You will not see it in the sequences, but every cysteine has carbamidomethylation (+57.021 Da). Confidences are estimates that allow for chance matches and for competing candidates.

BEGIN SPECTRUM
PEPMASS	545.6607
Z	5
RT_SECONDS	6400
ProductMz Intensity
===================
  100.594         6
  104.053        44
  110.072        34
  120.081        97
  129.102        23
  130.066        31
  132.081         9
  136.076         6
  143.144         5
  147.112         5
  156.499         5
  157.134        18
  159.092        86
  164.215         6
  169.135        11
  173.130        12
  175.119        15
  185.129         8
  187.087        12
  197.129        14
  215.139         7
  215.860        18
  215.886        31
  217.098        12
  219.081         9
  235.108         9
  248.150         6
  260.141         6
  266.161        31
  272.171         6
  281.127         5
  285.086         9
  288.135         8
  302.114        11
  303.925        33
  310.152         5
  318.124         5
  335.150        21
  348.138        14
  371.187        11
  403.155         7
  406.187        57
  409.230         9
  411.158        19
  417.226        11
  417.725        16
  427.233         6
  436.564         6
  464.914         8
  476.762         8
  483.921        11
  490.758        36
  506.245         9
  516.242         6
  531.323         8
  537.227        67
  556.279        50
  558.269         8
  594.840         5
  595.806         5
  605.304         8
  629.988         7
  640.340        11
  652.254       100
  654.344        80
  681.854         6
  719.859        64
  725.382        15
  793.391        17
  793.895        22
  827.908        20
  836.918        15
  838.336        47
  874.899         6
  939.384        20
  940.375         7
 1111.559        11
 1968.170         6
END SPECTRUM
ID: HKPFVSHFMPVMFSLTWDMACR
Estimated confidence: almost certain
Elemental formula: C125H182N32O29S4 | Calculated monoisotopic mass: 2723.2633 Da | Share of listed intensity explained: 72% | Backbone bonds with an ion: 15 of 21 | Taxon: Mus musculus | Precursor neutral mass: 2723.267 Da | Stretches of unproven order: H1-K2, P3-H7, P10-V11
Identified fragments:
  104.05 imm(M)
  110.07 imm(H)
  120.08 imm(F)
  159.09 imm(W)
  169.14 PV-CO internal
  175.12 y1
  197.13 PV internal
  215.14 LT internal
  217.10 FS-H2O internal
  235.11 FS internal
  248.15 b2-H2O
  260.14 TW-CO internal
  266.16 b2
  288.14 TW internal
  302.11 WD internal
  318.12 y2-NH3
  335.15 y2
  371.19 b9+++
  406.19 y3
  411.16 y6-NH3++
  417.23 b7++
  436.56 b11+++
  490.76 b8++
  516.24 LTWD internal
  537.23 y4
  556.28 b9++
  558.27 b14+++
  595.81 b10-H2O++
  652.25 y5
  654.34 b11++
  719.86 b12++
  793.39 b13++
  793.90 b13++ M+1
  827.91 b14-H2O++
  836.92 b14++
  838.34 y6
  939.38 y7
  1111.56 b9

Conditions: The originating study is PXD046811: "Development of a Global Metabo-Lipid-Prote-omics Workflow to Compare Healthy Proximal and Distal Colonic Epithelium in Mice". Source organism: Mus musculus. Experimental condition: genotype: wild type; health: healthy. Digestion protease: trypsin. Instrument used: Q Exactive HF-X. Fragmentation used: HCD.